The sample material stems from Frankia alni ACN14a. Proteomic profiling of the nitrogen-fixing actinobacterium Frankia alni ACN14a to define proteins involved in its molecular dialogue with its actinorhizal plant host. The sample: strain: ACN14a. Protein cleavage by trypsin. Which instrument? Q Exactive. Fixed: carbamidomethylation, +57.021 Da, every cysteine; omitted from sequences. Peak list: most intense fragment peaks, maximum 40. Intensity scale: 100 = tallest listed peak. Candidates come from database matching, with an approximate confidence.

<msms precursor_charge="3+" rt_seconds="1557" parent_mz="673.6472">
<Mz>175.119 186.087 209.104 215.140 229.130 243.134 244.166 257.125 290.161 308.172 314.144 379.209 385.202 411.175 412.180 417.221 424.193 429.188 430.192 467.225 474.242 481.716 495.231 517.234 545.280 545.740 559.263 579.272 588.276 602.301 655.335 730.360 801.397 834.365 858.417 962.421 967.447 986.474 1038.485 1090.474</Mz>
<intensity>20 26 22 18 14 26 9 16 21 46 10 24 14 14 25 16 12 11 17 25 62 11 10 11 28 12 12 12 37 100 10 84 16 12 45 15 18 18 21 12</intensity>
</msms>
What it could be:
1. IEYDGAGAGAGAGAGAGAGAGGGGAR 0.99
Modifications: none
Calculated mass: 2017.9202 Da
Mass error: -0.2 ppm
Cleavages seen: 13 of 25
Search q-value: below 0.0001
Stretches of unproven order: I1-E2, Y3-G9, A10-G11, G17-A18, G22-A25
Fragment ions: 175.119 -> y1, 186.087 -> internal-GAG, 215.140 -> a2, 229.130 -> y2-NH3, 243.134 -> b2, 257.125 -> internal-GAGA, 417.221 -> y5, 474.242 -> y6, 545.280 -> y7, 602.301 -> y8, 730.360 -> y10, 801.397 -> y11, 834.365 -> b9, 858.417 -> y12, 962.421 -> b11, 986.474 -> y14, 1090.474 -> b13